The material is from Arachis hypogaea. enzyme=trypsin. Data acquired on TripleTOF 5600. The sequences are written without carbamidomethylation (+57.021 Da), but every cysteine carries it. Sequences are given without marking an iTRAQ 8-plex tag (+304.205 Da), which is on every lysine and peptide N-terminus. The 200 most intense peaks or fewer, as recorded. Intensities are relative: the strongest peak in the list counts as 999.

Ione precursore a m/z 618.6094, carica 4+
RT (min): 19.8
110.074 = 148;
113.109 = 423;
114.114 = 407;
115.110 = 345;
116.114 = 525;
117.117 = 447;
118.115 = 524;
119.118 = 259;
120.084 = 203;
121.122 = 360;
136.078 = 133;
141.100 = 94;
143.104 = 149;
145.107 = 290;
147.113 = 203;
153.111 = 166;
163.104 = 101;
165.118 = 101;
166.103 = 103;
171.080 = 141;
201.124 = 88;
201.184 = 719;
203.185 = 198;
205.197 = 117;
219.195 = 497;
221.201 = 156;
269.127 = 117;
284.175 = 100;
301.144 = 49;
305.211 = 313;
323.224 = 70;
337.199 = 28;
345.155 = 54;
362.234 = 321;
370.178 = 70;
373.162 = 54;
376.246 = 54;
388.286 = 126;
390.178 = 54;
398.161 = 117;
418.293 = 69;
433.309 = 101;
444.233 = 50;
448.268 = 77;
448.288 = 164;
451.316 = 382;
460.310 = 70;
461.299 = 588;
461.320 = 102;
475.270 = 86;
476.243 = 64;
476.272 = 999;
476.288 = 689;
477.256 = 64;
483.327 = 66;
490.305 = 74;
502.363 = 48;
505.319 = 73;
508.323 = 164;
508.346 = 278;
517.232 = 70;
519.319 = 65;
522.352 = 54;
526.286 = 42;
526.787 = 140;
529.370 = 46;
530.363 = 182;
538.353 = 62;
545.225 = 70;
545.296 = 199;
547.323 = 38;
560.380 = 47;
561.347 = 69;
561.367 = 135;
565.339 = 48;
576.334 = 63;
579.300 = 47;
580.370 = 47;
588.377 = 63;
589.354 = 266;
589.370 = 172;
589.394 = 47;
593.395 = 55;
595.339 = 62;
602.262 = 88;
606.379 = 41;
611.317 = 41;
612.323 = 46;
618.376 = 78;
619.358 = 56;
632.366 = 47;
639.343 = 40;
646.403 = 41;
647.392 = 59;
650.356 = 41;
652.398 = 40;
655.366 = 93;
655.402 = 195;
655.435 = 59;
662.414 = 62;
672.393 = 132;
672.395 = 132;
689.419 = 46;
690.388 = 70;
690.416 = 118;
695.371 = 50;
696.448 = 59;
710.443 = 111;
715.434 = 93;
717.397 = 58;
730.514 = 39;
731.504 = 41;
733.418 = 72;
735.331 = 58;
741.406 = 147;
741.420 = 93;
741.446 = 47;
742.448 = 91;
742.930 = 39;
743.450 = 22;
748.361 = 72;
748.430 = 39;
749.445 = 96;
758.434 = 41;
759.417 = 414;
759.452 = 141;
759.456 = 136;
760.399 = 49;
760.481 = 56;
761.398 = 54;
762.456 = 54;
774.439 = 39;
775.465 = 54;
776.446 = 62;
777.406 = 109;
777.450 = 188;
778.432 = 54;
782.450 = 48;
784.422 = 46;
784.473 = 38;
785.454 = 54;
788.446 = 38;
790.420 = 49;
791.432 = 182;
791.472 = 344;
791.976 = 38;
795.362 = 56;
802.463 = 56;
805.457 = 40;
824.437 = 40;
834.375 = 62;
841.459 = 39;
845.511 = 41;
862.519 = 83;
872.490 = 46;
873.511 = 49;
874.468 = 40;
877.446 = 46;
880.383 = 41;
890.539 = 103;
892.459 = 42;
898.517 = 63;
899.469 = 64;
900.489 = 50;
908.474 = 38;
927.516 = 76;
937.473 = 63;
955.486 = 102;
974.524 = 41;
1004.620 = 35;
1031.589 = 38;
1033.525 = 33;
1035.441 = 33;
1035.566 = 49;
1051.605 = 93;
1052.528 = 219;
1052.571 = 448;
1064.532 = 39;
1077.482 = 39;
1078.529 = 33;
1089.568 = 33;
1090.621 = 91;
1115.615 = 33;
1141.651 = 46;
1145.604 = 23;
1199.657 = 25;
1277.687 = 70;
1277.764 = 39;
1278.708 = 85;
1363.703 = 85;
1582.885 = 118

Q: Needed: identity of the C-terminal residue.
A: It is lysine (K).

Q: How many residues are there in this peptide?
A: It contains 16 residues.

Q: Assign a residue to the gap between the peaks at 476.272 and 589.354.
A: A difference of 113.082 is observed; it matches leucine or isoleucine (L/I), residue mass 113.084.

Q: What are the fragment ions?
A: reporter ion at 113.11 | reporter ion at 114.11 | reporter ion at 115.11 | reporter ion at 116.11 | reporter ion at 117.12 | reporter ion at 118.12 | reporter ion at 119.12 | reporter ion at 121.12 | int PGGG at 269.13 | tag ion at 305.21 | b1 at 362.23 | y1-H2O at 433.31 | a2 at 448.29 | y1 at 451.32 | b2 at 476.27 | y2 at 508.35 | y8++ at 526.79 | a3 at 561.37 | b3 at 589.35 | y3 at 655.40 | a4 at 662.41 | b4-H2O at 672.40 | b4 at 690.42 | b8++ at 710.44 | y9++ at 742.93 | a5 at 749.45 | b5-H2O at 759.42 | b5 at 777.45 | y10-H2O++ at 782.45 | y10++ at 791.47 | y10++ isotope at 791.98 | y5-NH3 at 824.44 | y5 at 841.46 | b6-NH3 at 873.51 | b6 at 890.54 | y8 at 1052.57

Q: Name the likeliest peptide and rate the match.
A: {"GNLTSLPKPGGGEFGK": "99%"}

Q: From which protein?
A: aconitate hydratase (Ahy_A08g039624, A0A445BWT0), residues 102 to 117; it is shared, with other genes numbering 3.

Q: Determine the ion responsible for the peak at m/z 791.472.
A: m/z 791.472 = y10++; the last 10 residues (PKPGGGEFGK), charge 2+.

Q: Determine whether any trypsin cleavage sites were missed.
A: The peptide contains none.